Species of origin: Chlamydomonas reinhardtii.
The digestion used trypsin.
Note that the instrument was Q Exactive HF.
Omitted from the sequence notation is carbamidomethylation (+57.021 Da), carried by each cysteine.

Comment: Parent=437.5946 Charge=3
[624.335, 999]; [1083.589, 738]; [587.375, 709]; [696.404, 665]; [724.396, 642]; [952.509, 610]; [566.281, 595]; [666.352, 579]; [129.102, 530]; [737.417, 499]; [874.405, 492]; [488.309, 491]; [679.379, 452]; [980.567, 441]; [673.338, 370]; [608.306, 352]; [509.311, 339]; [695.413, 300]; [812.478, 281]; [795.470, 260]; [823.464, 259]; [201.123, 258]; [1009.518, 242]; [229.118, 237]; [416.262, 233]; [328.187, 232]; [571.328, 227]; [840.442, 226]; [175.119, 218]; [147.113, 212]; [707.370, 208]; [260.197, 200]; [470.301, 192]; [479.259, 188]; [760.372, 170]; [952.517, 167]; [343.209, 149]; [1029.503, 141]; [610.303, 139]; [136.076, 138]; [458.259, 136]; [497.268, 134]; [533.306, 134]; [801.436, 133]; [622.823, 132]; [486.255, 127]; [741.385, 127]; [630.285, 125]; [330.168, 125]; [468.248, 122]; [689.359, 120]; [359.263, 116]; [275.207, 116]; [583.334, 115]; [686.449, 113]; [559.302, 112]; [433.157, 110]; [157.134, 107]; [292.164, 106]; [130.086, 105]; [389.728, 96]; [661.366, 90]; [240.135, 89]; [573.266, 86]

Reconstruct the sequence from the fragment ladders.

Precursor m/z 437.5946, charge 3+, neutral mass 1309.762 Da.

y ladder (C-terminus first), start = water + proton (19.018):
y1 147.113: +128.095 = K
y2 260.197: +113.084 = L/I
y3 359.263: +99.066 = V
y4 488.309: +129.046 = E
y5 587.375: +99.066 = V
y6 686.449: +99.074 = V
Remaining mass between the last y ion and MH+: 624.32 = residues not identified by this step

The b series is read from the N-terminus and starts from a proton (1.007):
b(n) 240.135: +239.128 = residues not identified by this step
b(n) 497.268: +257.133 = a gap, perhaps A + W, or E + K, or R + T
b(n) 724.396: +227.128 = a gap, perhaps A + R, or L/I + N, or Q + V
b(n) 823.464: +99.068 = V
b(n) 952.509: +129.045 = E
From the end of the b ladder to the whole peptide (MH+, less water): 340.25 = residues not identified by this step

Joining the ladders at b 497.268 and y 686.449: 128.06 = Q

What the steps support is <239.128><257.133>QVVEVLK; they leave the rest open. Each L may be isoleucine.

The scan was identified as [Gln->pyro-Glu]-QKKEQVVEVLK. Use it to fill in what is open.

239.128 = [Gln->pyro-Glu]-QK (calculated 239.127)
257.133 = KE (calculated 257.138)
The peptide's calculated mass is 1309.761 Da.

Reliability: 99%
Fragment assignments:
- 129.102: y1-H2O
- 130.086: y1-NH3
- 147.113: y1
- 240.135: b2
- 260.197: y2
- 328.187: internal VVE
- 359.263: y3
- 468.248: b8-NH3(2+)
- 470.301: y4-H2O
- 479.259: b4-H2O
- 488.309: y4
- 497.268: b4
- 587.375: y5
- 608.306: b5-NH3
- 686.449: y6
- 696.404: a6
- 707.370: b6-NH3
- 724.396: b6
- 795.470: a7
- 823.464: b7
- 952.509: b8
Probably co-isolated: LKSEILDAYKK (3+), giving y2 275.207, b4 458.259, y4 509.311, y5 624.335, y6 737.417